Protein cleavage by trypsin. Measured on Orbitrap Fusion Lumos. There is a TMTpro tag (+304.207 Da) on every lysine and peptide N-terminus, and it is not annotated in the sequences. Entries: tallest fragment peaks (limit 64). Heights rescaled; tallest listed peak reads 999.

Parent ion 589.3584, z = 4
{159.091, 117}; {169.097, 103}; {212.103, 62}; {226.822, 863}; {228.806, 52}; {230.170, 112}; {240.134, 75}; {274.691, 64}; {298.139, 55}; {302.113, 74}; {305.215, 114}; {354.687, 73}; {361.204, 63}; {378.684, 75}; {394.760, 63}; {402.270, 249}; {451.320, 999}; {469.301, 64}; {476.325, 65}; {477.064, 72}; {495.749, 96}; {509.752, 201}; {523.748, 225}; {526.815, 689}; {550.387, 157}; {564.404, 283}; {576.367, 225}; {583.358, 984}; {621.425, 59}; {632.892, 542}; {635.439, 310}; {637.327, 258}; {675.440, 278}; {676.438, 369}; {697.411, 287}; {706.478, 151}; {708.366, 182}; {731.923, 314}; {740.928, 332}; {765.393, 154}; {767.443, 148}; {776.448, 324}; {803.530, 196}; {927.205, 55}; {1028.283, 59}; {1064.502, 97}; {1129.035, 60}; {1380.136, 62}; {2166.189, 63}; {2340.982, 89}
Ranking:
* EAKDLVESAPAALK (99%)
Modifications: only the fixed ones; Molecular formula: C87[13C]21H183N19[15N]6O31; Precursor error: +0.3 ppm; Share of listed intensity explained: 58%; Cleavages seen: 11 of 13; Neutral mass: 2353.404 Da; Stretches of unproven order: E1-K3
Matched peaks: internal-AP at 169.097, internal-APA at 240.134, whole tag at 305.215, y5(2+) at 402.270, y1 at 451.320, b3(2+) at 469.301, b4(2+) at 526.815, y2 at 564.404, b5(2+) at 583.358, b6(2+) at 632.892, y3 at 635.439, b7(2+) at 697.411, y4 at 706.478, b8-18(2+) at 731.923, b8(2+) at 740.928, b9-18(2+) at 767.443, b9(2+) at 776.448, y5 at 803.530